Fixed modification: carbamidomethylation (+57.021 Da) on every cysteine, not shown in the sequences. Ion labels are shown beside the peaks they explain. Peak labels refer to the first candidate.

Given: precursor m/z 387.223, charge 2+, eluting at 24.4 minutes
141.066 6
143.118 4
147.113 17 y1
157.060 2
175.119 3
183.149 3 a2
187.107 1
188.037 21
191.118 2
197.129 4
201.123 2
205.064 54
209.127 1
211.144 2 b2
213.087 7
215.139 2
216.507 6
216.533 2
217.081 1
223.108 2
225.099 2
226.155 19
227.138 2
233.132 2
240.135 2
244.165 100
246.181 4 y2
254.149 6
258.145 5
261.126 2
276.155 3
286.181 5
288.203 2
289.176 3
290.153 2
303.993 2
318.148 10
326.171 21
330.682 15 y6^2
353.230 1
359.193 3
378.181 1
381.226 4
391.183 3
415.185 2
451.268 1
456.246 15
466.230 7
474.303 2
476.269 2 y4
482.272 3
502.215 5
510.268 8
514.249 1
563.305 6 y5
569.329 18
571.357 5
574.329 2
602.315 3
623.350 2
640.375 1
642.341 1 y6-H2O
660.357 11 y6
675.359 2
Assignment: LPSTEVK (prob. 90%)
PTMs: none | Elemental formula: C34H60N8O12 | Calculated mass: 772.4331 Da | Cleavages seen: 5 of 6 | From protein: Nuclear factor NF-kappa-B p100 subunit (NFKB2, A7MBB7) | Observed mass: 772.431 Da | Order taken from the database: T4-E5
Likely co-fragmented peptide: GM(+15.99)LPDPK (2+), giving 205.064 -> b2, 244.165 -> y2, 318.148 -> b3, 359.193 -> y3, 456.246 -> y4, 569.329 -> y5

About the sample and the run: Origin (species): Bos taurus. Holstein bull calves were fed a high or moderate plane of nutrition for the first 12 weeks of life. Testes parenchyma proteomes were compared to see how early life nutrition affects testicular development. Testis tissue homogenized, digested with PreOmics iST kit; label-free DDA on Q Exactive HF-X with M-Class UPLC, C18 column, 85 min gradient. Experimental condition: material: testes parenchyma. Protease used: trypsin. Dissociation method: HCD.